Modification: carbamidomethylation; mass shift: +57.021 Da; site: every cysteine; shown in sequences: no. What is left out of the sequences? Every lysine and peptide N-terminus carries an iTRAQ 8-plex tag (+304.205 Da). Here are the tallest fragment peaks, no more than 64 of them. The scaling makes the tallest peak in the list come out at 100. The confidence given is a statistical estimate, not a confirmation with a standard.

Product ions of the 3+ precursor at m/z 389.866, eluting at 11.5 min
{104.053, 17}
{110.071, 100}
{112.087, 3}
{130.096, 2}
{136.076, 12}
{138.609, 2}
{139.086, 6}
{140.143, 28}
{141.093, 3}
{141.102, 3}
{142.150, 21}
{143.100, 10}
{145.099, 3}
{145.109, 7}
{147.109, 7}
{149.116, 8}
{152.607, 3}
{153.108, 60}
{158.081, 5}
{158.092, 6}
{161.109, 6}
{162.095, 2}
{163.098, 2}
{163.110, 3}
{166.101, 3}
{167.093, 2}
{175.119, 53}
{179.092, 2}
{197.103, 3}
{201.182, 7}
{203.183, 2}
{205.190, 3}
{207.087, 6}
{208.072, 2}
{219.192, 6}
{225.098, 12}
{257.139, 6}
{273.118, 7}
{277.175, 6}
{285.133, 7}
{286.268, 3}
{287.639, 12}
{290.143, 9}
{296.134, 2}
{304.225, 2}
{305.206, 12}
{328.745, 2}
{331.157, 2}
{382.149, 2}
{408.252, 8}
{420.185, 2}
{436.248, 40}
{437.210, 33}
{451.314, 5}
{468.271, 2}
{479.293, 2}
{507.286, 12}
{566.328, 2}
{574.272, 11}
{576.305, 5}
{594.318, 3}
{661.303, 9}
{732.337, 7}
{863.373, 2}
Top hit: MASHFDR [very high, 99%]
Elemental formula: C43[13C]7H78N15[15N]O14S | Calculated monoisotopic mass: 1166.5809 Da | Explained intensity: 60% | Neutral mass: 1166.576 Da
Explained peaks:
* 104.053 = imm. M
* 110.071 = imm. H
* 112.087 = imm. R-NH3
* 158.092 = y1-NH3+
* 175.119 = y1+
* 197.103 = int SH-CO
* 207.087 = int SH-H2O
* 225.098 = int SH
* 257.139 = int HF-CO
* 273.118 = y2-NH3+
* 285.133 = int HF
* 287.639 = y4++
* 290.143 = y2+
* 296.134 = int ASH
* 331.157 = y5++
* 408.252 = a1+
* 420.185 = y3-NH3+
* 436.248 = b1+
* 437.210 = y3+
* 479.293 = a2+
* 507.286 = b2+
* 566.328 = a3+
* 574.272 = y4+
* 576.305 = b3-H2O+
* 594.318 = b3+
* 661.303 = y5+
* 732.337 = y6+

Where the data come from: The sample was digested using trypsin. The mass spectrometer used for acquisition was Q Exactive.